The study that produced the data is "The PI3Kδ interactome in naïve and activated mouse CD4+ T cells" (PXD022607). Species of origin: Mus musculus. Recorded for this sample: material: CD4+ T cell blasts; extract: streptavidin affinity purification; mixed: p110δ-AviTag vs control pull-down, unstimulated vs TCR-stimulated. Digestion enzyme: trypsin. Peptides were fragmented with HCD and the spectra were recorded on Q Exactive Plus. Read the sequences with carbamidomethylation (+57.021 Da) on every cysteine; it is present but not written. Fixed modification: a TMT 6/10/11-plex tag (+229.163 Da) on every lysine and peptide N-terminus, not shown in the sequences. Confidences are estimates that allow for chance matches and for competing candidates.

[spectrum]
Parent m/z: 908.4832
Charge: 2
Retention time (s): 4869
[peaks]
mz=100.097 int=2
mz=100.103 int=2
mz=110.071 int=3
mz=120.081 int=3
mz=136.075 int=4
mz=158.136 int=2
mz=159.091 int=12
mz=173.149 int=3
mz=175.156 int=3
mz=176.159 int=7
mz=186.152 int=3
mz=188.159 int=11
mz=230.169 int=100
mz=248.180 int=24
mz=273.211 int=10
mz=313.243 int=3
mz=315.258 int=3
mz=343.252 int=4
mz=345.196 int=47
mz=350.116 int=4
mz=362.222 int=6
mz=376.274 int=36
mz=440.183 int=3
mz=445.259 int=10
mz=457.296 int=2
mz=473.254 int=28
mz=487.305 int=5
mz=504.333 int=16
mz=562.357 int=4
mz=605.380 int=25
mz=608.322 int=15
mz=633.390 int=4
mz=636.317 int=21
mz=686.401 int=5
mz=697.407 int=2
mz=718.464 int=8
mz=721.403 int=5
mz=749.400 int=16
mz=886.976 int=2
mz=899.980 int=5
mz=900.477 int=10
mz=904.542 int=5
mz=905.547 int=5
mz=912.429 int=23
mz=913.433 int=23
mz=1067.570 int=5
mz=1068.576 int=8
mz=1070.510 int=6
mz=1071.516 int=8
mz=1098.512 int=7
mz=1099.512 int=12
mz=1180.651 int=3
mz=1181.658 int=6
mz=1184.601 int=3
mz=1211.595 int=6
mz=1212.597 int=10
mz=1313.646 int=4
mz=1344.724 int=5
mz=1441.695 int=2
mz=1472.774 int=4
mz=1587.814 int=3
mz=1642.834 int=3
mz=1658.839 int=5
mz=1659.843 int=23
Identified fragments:
mz,ion
230.169,tag ion
345.196,b1
376.274,y1
473.254,b2
605.380,y3
913.433,b5 iso1
912.429,b5
636.317,b3
504.333,y2
749.400,b4
608.322,a3
159.091,imm(W)
445.259,a2
900.477,precursor-NH3++ iso1
1071.516,a6 iso1
718.464,y4
1098.512,b6
1070.510,a6
1211.595,b7
899.980,precursor-NH3++
905.547,y5 iso1
904.542,y5
1067.570,y6
721.403,a4
487.305,y2-NH3
350.116,int. M[+31.9898]W
136.075,imm(Y)
440.183,int. YLM[+31.9898]
1180.651,y7
What it could be:
1) DQYLM[+31.9898]WLTQK 0.90
Formula: C77[13C]8H132N16[15N]2O23S
Matched intensity: 70%
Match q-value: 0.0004
Species: Mus musculus
Stretches of unproven order: none